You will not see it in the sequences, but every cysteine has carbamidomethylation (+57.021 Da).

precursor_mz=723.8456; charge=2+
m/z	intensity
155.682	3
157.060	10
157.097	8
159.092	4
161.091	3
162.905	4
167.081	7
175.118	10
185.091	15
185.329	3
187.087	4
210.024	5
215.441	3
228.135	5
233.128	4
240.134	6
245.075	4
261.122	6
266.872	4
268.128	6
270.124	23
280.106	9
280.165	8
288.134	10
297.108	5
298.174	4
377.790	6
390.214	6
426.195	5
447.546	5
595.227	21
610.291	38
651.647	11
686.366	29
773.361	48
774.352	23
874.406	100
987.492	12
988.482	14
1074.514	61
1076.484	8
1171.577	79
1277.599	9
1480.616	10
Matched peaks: 175.118 (y1+); 390.214 (y3+); 610.291 (y5+); 773.361 (y6+); 874.406 (y7+); 987.492 (y8+); 1074.514 (y9+); 1171.577 (y10+); 157.060 (b2-H2O+); 157.097 (internal-PS-CO); 167.081 (internal-PS-H2O); 185.091 (internal-PS); 280.165 (internal-PSI-H2O); 298.174 (internal-PSI)
Putative peptide: SSTPSITYGYQSR (99%)
Modified residues: none | Precursor error: -1.4 ppm | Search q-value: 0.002 | Observed mass: 1445.677 Da | Cleavage: one end was not made by the enzyme | Stretches of unproven order: S1-T3, G9-Y10, Q11-S12

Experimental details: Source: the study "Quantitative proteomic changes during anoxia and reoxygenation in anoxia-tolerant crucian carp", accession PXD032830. Sample conditions: organism: Carassius carassius. Digestion enzyme: trypsin. The experiment used Q Exactive as its mass spectrometer.